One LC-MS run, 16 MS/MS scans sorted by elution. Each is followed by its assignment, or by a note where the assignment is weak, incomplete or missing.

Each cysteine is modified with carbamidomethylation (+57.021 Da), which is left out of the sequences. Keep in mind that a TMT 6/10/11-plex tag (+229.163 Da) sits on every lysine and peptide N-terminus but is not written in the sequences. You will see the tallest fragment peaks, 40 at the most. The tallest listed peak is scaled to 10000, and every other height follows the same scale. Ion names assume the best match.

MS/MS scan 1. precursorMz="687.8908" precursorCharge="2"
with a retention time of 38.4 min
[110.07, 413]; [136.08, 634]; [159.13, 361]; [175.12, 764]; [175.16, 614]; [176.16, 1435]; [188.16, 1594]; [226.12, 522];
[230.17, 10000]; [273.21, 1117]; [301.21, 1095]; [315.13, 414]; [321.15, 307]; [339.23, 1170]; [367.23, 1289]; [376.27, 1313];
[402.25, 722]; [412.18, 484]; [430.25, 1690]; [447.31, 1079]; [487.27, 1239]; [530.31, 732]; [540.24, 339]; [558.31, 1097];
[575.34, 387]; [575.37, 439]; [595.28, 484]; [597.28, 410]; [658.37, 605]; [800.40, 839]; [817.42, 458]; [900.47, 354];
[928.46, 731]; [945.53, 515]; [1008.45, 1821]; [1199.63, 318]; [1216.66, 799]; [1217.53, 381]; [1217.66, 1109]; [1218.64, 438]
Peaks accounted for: 230.17 -> intact tag; 273.21 -> a1; 301.21 -> b1; 376.27 -> y1; 402.25 -> a2; 430.25 -> b2; 447.31 -> y2; 487.27 -> b3; 530.31 -> a4; 558.31 -> b4; 575.37 -> y3; 800.40 -> b6; 900.47 -> a7; 928.46 -> b7; 945.53 -> y7
Putative IDs: {"AEGAQNQAK": 0.99}
Elemental formula: C52[13C]8H101N15[15N]2O19
Monoisotopic mass: 1373.7669 Da
Protein match: Ribosome-binding protein 1 (RRBP1, Q9P2E9)

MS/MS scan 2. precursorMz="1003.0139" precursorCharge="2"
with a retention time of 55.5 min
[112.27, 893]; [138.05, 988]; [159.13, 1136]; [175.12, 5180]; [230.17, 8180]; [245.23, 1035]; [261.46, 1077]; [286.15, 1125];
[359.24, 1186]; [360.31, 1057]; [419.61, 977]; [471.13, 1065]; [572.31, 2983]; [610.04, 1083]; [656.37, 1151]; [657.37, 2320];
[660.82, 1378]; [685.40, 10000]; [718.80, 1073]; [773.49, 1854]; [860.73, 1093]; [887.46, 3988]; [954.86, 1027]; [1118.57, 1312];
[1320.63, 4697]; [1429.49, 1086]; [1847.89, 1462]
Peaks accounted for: 175.12 -> y1; 230.17 -> intact tag; 286.15 -> y2-NH3; 572.31 -> y5; 660.82 -> b8^2; 685.40 -> y6; 773.49 -> b3; 887.46 -> y8; 1118.57 -> b6; 1320.63 -> b8
Putative IDs: {"AKDDDDSDIPTAQR": 0.90}
Elemental formula: C77[13C]8H139N21[15N]2O32
Monoisotopic mass: 2004.0166 Da
Protein match: C-Jun-amino-terminal kinase-interacting protein 4 (SPAG9, O60271)

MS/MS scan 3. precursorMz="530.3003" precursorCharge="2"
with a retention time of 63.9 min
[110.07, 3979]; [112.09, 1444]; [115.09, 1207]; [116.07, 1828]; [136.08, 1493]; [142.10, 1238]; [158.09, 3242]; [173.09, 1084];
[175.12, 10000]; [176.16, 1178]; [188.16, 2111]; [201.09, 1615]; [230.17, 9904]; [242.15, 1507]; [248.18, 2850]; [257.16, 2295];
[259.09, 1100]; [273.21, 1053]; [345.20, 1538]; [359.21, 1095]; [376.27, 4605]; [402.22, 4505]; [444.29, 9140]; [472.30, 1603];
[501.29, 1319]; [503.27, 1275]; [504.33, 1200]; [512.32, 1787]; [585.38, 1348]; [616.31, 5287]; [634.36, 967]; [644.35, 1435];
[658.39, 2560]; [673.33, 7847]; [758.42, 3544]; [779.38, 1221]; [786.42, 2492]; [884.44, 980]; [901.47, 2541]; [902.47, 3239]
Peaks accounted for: 112.09 -> Imm-R-NH3; 158.09 -> y1-NH3; 175.12 -> y1; 230.17 -> intact tag; 257.16 -> y2-NH3; 402.22 -> b2; 444.29 -> y4; 501.29 -> b3; 616.31 -> b4; 658.39 -> y6; 673.33 -> b5; 758.42 -> a6; 786.42 -> b6
Putative IDs: {"GDVDGLVR": 0.90}
Elemental formula: C42[13C]4H79N12[15N]O15
Monoisotopic mass: 1058.5923 Da
Protein match: Nesprin-2 (SYNE2, Q8WXH0)

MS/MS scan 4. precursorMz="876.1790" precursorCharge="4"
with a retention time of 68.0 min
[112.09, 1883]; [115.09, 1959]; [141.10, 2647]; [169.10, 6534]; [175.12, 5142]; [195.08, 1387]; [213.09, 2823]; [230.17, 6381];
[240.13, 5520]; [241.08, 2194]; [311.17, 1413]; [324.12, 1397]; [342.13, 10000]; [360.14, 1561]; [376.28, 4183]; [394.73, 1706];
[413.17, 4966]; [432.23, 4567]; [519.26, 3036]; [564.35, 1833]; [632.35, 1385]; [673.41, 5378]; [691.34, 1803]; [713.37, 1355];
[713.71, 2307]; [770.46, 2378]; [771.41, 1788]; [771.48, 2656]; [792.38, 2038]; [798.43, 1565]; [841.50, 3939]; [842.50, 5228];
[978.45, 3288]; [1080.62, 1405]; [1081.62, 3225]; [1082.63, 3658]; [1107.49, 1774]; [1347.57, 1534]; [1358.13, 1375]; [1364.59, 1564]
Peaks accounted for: 112.09 -> Imm-R-NH3; 175.12 -> y1; 230.17 -> intact tag; 394.73 -> b5^2; 432.23 -> b2; 519.26 -> b3; 632.35 -> b4; 691.34 -> y6; 713.37 -> b18^3; 713.71 -> b18^3 isotope; 771.41 -> b5-NH3; 792.38 -> y7; 798.43 -> b13^2; 978.45 -> y9; 1107.49 -> y10; 1347.57 -> y12-NH3; 1364.59 -> y12
Putative IDs: {"SDSIRPALNSPVERPSSDQEEGETSAQTER": 0.90}
Elemental formula: C139[13C]4H234N43[15N]O58
Monoisotopic mass: 3500.6818 Da
Protein match: E3 ubiquitin-protein ligase AMFR (AMFR, Q9UKV5)

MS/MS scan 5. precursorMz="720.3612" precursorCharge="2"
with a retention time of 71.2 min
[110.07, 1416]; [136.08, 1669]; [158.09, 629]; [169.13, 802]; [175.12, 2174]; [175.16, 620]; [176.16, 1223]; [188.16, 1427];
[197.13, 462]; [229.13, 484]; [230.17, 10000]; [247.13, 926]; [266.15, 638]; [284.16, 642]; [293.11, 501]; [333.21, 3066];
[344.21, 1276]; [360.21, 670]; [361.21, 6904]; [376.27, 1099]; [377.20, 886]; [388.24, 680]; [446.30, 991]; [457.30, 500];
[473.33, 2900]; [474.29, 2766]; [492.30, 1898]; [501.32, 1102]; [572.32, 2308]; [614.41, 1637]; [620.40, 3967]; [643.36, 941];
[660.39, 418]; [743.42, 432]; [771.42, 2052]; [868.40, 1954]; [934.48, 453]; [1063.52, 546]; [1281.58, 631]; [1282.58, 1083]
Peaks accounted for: 136.08 -> Imm-Y; 158.09 -> y1-NH3; 175.12 -> y1; 229.13 -> y2-NH3; 230.17 -> intact tag; 344.21 -> b1; 377.20 -> y3; 457.30 -> b2; 572.32 -> b3; 643.36 -> b4; 743.42 -> a5; 771.42 -> b5; 868.40 -> y7; 934.48 -> b6; 1063.52 -> b7
Putative IDs: {"NLDAQYEMAR": 0.99}
Elemental formula: C58[13C]4H99N16[15N]O20S
Monoisotopic mass: 1438.7078 Da
Protein match: Arginine/serine-rich coiled-coil protein 2 (RSRC2, Q7L4I2)

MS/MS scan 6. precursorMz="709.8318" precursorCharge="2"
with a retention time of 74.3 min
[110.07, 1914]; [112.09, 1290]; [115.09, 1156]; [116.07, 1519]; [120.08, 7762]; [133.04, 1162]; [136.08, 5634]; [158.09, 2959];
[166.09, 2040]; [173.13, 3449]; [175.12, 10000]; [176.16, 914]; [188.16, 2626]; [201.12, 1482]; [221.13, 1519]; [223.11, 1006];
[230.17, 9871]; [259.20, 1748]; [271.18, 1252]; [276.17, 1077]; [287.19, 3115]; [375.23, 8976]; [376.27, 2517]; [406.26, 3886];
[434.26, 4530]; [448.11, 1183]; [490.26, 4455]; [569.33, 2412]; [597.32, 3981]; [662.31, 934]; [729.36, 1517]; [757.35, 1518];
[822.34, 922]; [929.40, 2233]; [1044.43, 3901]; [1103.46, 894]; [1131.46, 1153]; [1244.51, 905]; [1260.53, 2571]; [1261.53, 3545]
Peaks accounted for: 112.09 -> Imm-R-NH3; 120.08 -> Imm-F; 133.04 -> Imm-C(cam); 136.08 -> Imm-Y; 158.09 -> y1-NH3; 173.13 -> int(SI-CO); 175.12 -> y1; 201.12 -> int(SI); 230.17 -> intact tag; 259.20 -> a1; 271.18 -> y2-NH3; 287.19 -> b1; 375.23 -> y3; 406.26 -> a2; 434.26 -> b2; 448.11 -> int(CGDD); 490.26 -> y4; 569.33 -> a3; 597.32 -> b3; 662.31 -> y6; 729.36 -> a4; 757.35 -> b4; 822.34 -> y7; 929.40 -> b6; 1044.43 -> b7; 1103.46 -> a8; 1131.46 -> b8
Putative IDs: {"GFYCGDDSIR": 0.99}
Elemental formula: C58[13C]4H92N15[15N]O20S
Monoisotopic mass: 1417.6499 Da
Protein match: Phospholipid phosphatase 2 (PLPP2, O43688)

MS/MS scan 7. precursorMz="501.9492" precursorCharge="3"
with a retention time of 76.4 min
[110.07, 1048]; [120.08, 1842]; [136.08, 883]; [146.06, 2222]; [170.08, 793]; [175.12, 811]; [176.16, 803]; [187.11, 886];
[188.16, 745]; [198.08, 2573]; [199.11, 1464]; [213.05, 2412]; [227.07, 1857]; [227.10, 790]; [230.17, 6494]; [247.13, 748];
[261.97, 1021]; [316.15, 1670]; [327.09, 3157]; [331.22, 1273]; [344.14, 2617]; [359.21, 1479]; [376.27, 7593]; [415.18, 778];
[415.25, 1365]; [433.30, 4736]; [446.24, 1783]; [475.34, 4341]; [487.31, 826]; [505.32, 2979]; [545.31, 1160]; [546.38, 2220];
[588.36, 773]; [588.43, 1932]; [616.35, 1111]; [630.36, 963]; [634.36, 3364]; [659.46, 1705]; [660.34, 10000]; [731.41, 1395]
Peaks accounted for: 230.17 -> intact tag; 331.22 -> a1; 359.21 -> b1; 376.27 -> y1; 446.24 -> b2; 487.31 -> y2-H2O; 505.32 -> y2; 545.31 -> b3; 616.35 -> y3-H2O; 634.36 -> y3; 660.34 -> b4; 731.41 -> y4
Putative IDs: {"ESVDLPEEK": 0.99}
Elemental formula: C60[13C]8H112N12[15N]2O23
Monoisotopic mass: 1502.8234 Da
Protein match: Protein ELYS (AHCTF1, Q8WYP5)

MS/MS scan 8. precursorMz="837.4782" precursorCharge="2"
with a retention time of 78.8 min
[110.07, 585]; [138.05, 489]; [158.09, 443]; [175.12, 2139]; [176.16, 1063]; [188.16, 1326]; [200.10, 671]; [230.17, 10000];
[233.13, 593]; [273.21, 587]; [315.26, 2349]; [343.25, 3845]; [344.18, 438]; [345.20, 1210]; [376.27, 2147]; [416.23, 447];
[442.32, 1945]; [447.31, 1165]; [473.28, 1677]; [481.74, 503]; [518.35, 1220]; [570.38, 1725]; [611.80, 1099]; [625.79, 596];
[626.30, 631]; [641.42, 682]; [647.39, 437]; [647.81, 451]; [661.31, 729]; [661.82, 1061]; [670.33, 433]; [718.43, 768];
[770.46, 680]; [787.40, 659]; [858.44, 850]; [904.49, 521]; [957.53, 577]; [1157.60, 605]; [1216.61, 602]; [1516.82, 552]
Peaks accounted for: 230.17 -> intact tag; 315.26 -> a1; 343.25 -> b1; 376.27 -> y1; 442.32 -> b2; 447.31 -> y2; 518.35 -> y3; 570.38 -> b3; 641.42 -> b4; 647.39 -> y4; 718.43 -> y5; 770.46 -> b5; 904.49 -> y7
Putative IDs: {"IVQAEGEAEAAK": 0.99}
Elemental formula: C67[13C]8H126N16[15N]2O24
Monoisotopic mass: 1672.9401 Da
Protein match: Prohibitin-2 (PHB2, Q99623)

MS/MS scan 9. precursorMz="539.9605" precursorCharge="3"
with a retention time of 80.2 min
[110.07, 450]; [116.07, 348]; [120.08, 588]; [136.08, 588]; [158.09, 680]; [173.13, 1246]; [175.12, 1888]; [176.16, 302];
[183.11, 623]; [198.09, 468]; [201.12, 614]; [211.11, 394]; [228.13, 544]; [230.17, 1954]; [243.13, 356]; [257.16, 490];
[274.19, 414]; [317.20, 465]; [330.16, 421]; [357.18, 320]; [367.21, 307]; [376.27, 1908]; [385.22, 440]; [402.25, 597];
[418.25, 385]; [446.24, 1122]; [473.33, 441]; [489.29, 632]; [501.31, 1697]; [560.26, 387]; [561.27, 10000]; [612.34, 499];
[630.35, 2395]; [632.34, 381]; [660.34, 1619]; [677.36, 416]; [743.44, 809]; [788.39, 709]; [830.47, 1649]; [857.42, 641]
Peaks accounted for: 158.09 -> y1-NH3; 173.13 -> int(SI-CO); 175.12 -> y1; 183.11 -> int(SI-H2O); 201.12 -> int(SI); 228.13 -> int(VQ); 230.17 -> intact tag; 243.13 -> int(IE); 257.16 -> y2-NH3; 274.19 -> y2; 317.20 -> b1; 330.16 -> int(SIE); 357.18 -> int(EVQ); 385.22 -> y3-NH3; 402.25 -> y3; 418.25 -> a2; 446.24 -> b2; 501.31 -> y4; 561.27 -> b3; 612.34 -> y5-H2O; 630.35 -> y5; 632.34 -> a4; 660.34 -> b4; 743.44 -> y6; 788.39 -> b5; 830.47 -> y7; 857.42 -> b6-H2O
Putative IDs: {"SEDVQSIEVQVR": 0.99}
Elemental formula: C65[13C]4H117N18[15N]O25
Monoisotopic mass: 1616.8573 Da
Protein match: Protein mono-ADP-ribosyltransferase PARP14 (PARP14, Q460N5)

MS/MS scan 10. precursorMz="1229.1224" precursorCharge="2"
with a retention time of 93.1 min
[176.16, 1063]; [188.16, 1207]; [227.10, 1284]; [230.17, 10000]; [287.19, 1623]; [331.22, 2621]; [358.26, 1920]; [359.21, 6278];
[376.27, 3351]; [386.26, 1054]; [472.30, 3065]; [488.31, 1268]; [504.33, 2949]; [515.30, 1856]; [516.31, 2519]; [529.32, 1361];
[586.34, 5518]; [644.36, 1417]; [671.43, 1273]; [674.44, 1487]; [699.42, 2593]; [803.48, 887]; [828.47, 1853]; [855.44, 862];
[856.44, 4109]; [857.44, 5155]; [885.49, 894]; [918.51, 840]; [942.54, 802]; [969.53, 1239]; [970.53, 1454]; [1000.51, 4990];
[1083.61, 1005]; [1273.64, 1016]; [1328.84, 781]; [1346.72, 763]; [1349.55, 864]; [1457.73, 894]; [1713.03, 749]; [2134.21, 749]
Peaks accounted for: 227.10 -> int(PE); 230.17 -> intact tag; 331.22 -> a1; 358.26 -> y1-H2O; 359.21 -> b1; 376.27 -> y1; 472.30 -> b2; 504.33 -> y2; 529.32 -> b3; 586.34 -> b4; 671.43 -> a5; 674.44 -> y4; 699.42 -> b5; 803.48 -> y5; 828.47 -> b6; 885.49 -> b7; 918.51 -> y6; 1000.51 -> b8; 1273.64 -> y9; 1457.73 -> y11
Putative IDs: {"ELGGLEGDPSPEEDEGIQK": 0.99}
Elemental formula: C99[13C]8H171N23[15N]2O40
Monoisotopic mass: 2456.2324 Da
Protein match: Protein canopy homolog 3 (CNPY3, Q9BT09)

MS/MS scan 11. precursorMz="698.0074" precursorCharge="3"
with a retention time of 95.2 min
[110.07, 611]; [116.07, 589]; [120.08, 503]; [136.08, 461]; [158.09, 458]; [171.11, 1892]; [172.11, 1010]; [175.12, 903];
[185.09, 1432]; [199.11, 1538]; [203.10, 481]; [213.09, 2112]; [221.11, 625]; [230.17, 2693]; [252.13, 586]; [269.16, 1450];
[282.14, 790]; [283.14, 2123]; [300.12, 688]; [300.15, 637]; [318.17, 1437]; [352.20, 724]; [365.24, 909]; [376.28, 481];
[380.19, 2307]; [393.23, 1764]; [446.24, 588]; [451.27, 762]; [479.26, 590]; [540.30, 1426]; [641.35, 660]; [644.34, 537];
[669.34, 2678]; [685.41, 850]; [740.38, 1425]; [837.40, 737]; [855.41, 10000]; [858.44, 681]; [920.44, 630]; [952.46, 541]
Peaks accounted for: 120.08 -> Imm-F; 136.08 -> Imm-Y; 171.11 -> int(VA); 185.09 -> int(SP); 199.11 -> int(PT); 203.10 -> y2-H2O; 213.09 -> int(DP); 221.11 -> y2; 230.17 -> intact tag; 252.13 -> int(PPG); 283.14 -> int(PGQ); 300.12 -> int(SPD); 300.15 -> y3-H2O; 318.17 -> y3; 365.24 -> a1; 380.19 -> int(PPGQ); 393.23 -> b1; 479.26 -> int(PPGQV); 540.30 -> b2; 641.35 -> a3; 669.34 -> b3; 740.38 -> b4; 837.40 -> b5-H2O; 855.41 -> b5; 952.46 -> b6
Putative IDs: {"YFEADPPGQVAASPDPTT": 0.90}
Elemental formula: C91[13C]4H139N20[15N]O32
Monoisotopic mass: 2091.0000 Da
Protein match: 5-hydroxymethyl-dUMP N-hydrolase (DNPH1, O43598)

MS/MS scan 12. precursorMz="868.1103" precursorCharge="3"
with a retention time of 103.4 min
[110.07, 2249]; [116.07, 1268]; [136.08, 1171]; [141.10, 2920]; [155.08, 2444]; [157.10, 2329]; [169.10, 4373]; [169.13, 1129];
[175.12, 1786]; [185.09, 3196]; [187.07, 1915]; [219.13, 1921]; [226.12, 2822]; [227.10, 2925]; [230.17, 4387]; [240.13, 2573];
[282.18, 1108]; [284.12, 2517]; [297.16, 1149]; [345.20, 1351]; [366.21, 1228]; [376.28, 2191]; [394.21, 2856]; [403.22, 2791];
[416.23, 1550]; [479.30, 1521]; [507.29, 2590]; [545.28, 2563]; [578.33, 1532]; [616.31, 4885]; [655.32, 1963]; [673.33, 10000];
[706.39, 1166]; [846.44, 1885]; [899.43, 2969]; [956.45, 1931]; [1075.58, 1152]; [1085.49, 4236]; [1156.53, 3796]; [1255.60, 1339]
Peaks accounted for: 141.10 -> int(PA-CO); 155.08 -> int(GP); 157.10 -> int(PS-CO); 169.10 -> int(PA); 185.09 -> int(PS); 187.07 -> int(EG); 219.13 -> y2; 226.12 -> int(QP); 227.10 -> int(PE); 230.17 -> intact tag; 240.13 -> int(PAA); 282.18 -> int(PAL); 284.12 -> int(GPE); 297.16 -> int(AQP); 394.21 -> int(PAGPA); 403.22 -> y4; 416.23 -> b2; 507.29 -> int(PAGPAL); 545.28 -> b3; 578.33 -> int(PALAQP); 616.31 -> b4; 655.32 -> b5-H2O; 673.33 -> b5; 899.43 -> b7; 956.45 -> b8; 1085.49 -> b9; 1156.53 -> b10; 1255.60 -> b11
Putative IDs: {"GEEAGPEGEAVPAAPAGPALAQPSSL": 0.90}
Elemental formula: C110[13C]4H181N28[15N]O40
Monoisotopic mass: 2601.3125 Da
Protein match: Mitochondrial basic amino acids transporter (SLC25A29, Q8N8R3)

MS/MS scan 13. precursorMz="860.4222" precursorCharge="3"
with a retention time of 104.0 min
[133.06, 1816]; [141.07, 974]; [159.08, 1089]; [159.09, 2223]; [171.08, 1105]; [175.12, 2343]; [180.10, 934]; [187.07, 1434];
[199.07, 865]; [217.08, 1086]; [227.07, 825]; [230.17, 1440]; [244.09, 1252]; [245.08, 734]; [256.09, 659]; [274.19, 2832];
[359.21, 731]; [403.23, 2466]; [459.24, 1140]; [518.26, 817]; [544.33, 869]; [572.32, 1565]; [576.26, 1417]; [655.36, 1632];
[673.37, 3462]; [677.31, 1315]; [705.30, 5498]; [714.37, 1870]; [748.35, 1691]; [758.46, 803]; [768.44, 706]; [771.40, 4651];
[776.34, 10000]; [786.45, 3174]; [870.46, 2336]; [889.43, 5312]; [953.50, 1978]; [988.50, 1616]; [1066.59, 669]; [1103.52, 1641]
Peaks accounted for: 141.07 -> int(TG-H2O); 159.08 -> int(TG); 175.12 -> y1; 199.07 -> int(DT-H2O); 217.08 -> int(DT); 227.07 -> int(DE-H2O); 230.17 -> intact tag; 245.08 -> int(DE); 274.19 -> y2; 359.21 -> b1; 403.23 -> y3; 518.26 -> y4; 576.26 -> b3; 677.31 -> a4; 705.30 -> b4; 714.37 -> y6; 748.35 -> a5; 771.40 -> y7; 776.34 -> b5; 870.46 -> y8; 889.43 -> b6; 953.50 -> y9-CH4SO; 988.50 -> b7; 1066.59 -> y10-CH4SO; 1103.52 -> b8
Putative IDs: {"EGCEAIVDTGTSLM(+15.99)VGPVDEVR": 0.99}
Elemental formula: C104[13C]4H180N27[15N]O40S2
Monoisotopic mass: 2578.2458 Da
Protein match: Cathepsin D (CTSD, P07339)

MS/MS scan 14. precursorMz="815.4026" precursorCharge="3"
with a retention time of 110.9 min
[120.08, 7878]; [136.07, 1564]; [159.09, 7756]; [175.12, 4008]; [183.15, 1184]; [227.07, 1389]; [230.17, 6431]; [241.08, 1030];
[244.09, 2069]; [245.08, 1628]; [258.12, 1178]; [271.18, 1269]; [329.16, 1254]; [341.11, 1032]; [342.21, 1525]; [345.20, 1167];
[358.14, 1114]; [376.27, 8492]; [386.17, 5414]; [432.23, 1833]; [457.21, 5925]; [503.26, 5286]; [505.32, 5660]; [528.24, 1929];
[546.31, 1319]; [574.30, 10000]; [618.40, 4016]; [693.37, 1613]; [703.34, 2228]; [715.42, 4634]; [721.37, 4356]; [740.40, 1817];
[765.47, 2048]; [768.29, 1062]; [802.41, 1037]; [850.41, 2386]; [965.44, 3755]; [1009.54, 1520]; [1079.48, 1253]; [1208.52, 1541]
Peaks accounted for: 120.08 -> Imm-F; 227.07 -> int(ED-H2O); 230.17 -> intact tag; 244.09 -> int(NE); 245.08 -> int(ED); 345.20 -> b1; 376.27 -> y1; 432.23 -> b2; 503.26 -> b3; 505.32 -> y2; 546.31 -> a4; 574.30 -> b4; 618.40 -> y3; 693.37 -> a5; 721.37 -> b5; 765.47 -> y4; 850.41 -> b6; 965.44 -> b7; 1009.54 -> y6; 1079.48 -> b8; 1208.52 -> b9
Putative IDs: {"DSAAFEDNEVQDEFLEK": 0.99}
Elemental formula: C101[13C]8H164N22[15N]2O39
Monoisotopic mass: 2443.1797 Da
Protein match: Tyrosine-protein kinase BAZ1B (BAZ1B, Q9UIG0)

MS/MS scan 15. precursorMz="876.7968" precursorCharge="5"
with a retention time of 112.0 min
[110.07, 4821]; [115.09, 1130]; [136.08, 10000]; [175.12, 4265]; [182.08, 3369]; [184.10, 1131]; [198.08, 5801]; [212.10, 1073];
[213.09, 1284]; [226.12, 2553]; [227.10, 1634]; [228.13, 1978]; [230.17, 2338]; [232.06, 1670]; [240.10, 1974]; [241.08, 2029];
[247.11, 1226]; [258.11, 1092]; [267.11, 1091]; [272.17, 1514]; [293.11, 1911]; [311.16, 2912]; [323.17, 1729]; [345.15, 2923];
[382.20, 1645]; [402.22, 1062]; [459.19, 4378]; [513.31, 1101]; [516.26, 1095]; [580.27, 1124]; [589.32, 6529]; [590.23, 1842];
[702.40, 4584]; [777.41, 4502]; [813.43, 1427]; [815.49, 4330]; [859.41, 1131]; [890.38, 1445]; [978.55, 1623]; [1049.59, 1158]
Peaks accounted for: 110.07 -> Imm-H; 136.08 -> Imm-Y; 182.08 -> y1; 226.12 -> int(QP); 227.10 -> int(EP); 230.17 -> intact tag; 240.10 -> int(EQ-H2O); 258.11 -> int(EQ); 267.11 -> int(EH); 293.11 -> y2-H2O; 323.17 -> int(QPP); 580.27 -> int(PPQQE); 589.32 -> b3; 702.40 -> b4; 815.49 -> b5; 859.41 -> b13^2; 890.38 -> y7; 978.55 -> b6; 1049.59 -> b7
Putative IDs: {"LMDILYASEEHEGHTEEPEAEEQAHEQQPPQQEEY": 0.60}

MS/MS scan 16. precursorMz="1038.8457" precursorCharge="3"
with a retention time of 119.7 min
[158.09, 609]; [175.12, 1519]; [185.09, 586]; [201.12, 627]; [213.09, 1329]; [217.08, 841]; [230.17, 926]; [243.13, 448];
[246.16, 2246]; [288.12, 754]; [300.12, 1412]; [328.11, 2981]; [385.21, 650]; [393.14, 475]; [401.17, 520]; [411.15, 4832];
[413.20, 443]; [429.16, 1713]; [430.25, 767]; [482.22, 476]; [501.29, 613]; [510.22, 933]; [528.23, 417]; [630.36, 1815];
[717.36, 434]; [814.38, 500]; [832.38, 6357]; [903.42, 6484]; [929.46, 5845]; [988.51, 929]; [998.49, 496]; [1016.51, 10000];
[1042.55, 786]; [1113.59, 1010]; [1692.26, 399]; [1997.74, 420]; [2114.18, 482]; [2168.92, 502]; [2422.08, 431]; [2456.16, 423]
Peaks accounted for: 158.09 -> y1-NH3; 175.12 -> y1; 185.09 -> int(PS); 201.12 -> int(TV); 213.09 -> int(PD); 217.08 -> int(ES); 230.17 -> intact tag; 243.13 -> int(IE); 246.16 -> y2; 288.12 -> int(AES); 300.12 -> int(PSD); 328.11 -> int(PDD); 385.21 -> int(IAAE); 413.20 -> int(LPSD); 429.16 -> int(PDDT); 430.25 -> b2; 501.29 -> b3; 528.23 -> int(PDDTV); 717.36 -> b5; 814.38 -> b6-H2O; 832.38 -> b6; 903.42 -> b7; 929.46 -> y9; 988.51 -> a8; 998.49 -> b8-H2O; 1016.51 -> b8; 1042.55 -> y10; 1113.59 -> y11
Putative IDs: {"AEAESDALPDDTVIESEALPSDIAAEAR": 0.90}
Elemental formula: C128[13C]4H213N32[15N]O53
Monoisotopic mass: 3113.5091 Da
Protein match: ATP-dependent RNA helicase DDX24 (DDX24, Q9GZR7)

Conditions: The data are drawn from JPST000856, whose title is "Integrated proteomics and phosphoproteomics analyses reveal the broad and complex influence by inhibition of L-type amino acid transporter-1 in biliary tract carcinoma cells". The material is from Homo sapiens. Recorded for this sample: strain: KKU-100; material: biliary tract cancer cells; extract: whole proteome. Proteins were subjected to digestion with trypsin. The experiment used Q Exactive as its mass spectrometer.